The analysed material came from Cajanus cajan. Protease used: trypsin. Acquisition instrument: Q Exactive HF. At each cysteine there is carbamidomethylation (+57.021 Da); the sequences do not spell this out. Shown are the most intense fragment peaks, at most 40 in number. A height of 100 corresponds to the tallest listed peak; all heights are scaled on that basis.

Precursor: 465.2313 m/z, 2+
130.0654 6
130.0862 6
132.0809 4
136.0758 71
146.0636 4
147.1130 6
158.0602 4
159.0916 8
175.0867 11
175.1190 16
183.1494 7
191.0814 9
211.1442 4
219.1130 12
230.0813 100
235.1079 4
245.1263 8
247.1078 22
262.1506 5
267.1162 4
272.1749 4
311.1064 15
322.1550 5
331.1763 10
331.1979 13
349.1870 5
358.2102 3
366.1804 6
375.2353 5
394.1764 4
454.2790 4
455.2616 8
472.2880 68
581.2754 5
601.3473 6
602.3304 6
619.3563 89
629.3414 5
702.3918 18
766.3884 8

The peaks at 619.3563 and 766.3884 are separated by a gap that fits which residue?
The interval measures 147.0321 and matches methionine (M) with oxidation, residue mass 147.0354.

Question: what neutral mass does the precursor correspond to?
With 1.00728 as the proton mass, (m/z − 1.00728) × 2 = 928.448 Da.

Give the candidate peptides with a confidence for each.
YM[Oxidation]FPLSR
Confidence in the match: firm, 99%

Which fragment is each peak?
175.12 (y(1)); 262.15 (y(2)); 375.24 (y(3)); 472.29 (y(4)); 619.36 (y(5)); 766.39 (y(6)); 311.11 (b(2)); 245.13 (y(2)-NH3); 358.21 (y(3)-NH3); 454.28 (y(4)-H2O); 455.26 (y(4)-NH3); 601.35 (y(5)-H2O); 602.33 (y(5)-NH3); 702.39 (y(6)-CH4SO); 247.11 (b(2)-CH4SO); 394.18 (b(3)-CH4SO); 183.15 (internal PL-CO); 211.14 (internal PL); 136.08 (Y immonium)

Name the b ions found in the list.
b2.